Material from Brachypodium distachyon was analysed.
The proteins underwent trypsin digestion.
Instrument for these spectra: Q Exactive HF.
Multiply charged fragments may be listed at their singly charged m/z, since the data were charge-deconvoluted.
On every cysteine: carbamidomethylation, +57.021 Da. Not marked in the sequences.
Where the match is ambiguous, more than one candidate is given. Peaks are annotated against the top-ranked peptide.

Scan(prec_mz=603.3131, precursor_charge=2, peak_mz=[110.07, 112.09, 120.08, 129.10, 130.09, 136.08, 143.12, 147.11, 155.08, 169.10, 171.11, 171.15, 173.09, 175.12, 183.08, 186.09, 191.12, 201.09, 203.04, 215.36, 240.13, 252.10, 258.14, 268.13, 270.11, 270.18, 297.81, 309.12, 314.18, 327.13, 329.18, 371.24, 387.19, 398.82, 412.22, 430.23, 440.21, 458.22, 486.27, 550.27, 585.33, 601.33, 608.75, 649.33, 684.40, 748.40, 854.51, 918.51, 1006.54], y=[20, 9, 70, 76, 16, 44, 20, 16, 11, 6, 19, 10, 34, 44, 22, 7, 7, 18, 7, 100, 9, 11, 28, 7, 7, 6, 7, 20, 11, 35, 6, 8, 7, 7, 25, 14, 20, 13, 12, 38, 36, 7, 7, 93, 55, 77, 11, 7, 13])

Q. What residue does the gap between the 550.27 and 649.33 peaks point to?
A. The two peaks differ by 99.06; this matches valine (V), residue mass 99.07.

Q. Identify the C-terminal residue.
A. Arginine, written R.

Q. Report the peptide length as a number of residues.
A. 11 residues long.

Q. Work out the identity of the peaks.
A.
mz,ion
175.12,y_1
550.27,y_4
649.33,y_5
748.40,y_6
918.51,y_8
201.09,b_2
458.22,b_5
486.27,y_4-64
684.40,y_6-64
854.51,y_8-64
183.08,b_2-18
270.11,b_3-18
327.13,b_4-18
440.21,b_5-18
173.09,a_2
430.23,a_5
240.13,internal SGL-18
258.14,internal SGL
270.18,internal GLV
329.18,internal ASGL
112.09,immonium R-17

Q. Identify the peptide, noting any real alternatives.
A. {"EASGLVVDM(ox)IR": "99%"}

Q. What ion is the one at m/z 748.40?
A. What appears at m/z 748.40 is y_6, namely the last 6 residues (VVDMIR), charge 1+.

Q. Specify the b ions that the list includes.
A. b2 and b5.

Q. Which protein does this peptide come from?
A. RuvB-like helicase (LOC100835511, I1HT67), residues 47 to 57.

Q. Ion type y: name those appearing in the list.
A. y1, y4, y5, y6 and y8.